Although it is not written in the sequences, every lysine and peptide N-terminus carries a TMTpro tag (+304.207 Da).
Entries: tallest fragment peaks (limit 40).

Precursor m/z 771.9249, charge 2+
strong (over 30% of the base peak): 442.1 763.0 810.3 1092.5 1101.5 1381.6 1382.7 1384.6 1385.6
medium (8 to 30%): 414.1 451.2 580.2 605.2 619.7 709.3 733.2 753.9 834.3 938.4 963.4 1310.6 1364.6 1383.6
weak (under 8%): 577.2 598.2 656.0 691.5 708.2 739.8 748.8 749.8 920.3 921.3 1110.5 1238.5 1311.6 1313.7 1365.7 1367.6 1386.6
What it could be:
1) HYQTEEK, probability 99%
Modified residues: only the fixed ones | Calculated mass: 1541.8335 Da | Error: +1.1 ppm | Intensity explained: 53% | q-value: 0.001 | Source protein: General transcription factor IIF subunit 2 (Gtf2f2, Q8R0A0) | Neutral mass: 1541.835 Da | Order not fixed by the main ion series: none
Peak identities:
414.1  a1
442.1  b1
451.2  y1
577.2  a2
580.2  y2
605.2  b2
709.3  y3
733.2  b3
763.0  precursor-H2O²⁺
810.3  y4
834.3  b4
920.3  y5-H2O
921.3  y5-NH3
938.4  y5
963.4  b5
1092.5  b6
1101.5  y6

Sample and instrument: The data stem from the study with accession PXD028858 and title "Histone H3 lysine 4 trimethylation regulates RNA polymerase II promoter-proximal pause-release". Sample from Mus musculus. Cell lysates immunoprecipitated with anti-RNAPII (8WG16) or IgG, on-bead trypsin/LysC digestion, TMTpro labelling, pooled, high-pH reversed-phase fractionation into 4 fractions plus unfractionated; nanoAcquity LC on Orbitrap Fusion Lumos. Sample details: strain: E14 embryonic stem cells, DPY30-mAID; material: cells; extract: immunoprecipitate; mixed conditions: vehicle (DMSO) 0 h and auxin 8 h; anti-RNA polymerase II and IgG control pull-downs. Digested with trypsin. The instrument was Orbitrap Fusion Lumos, and the fragmentation method was CID. Fragment masses are of low resolution, good to about 0.5 m/z.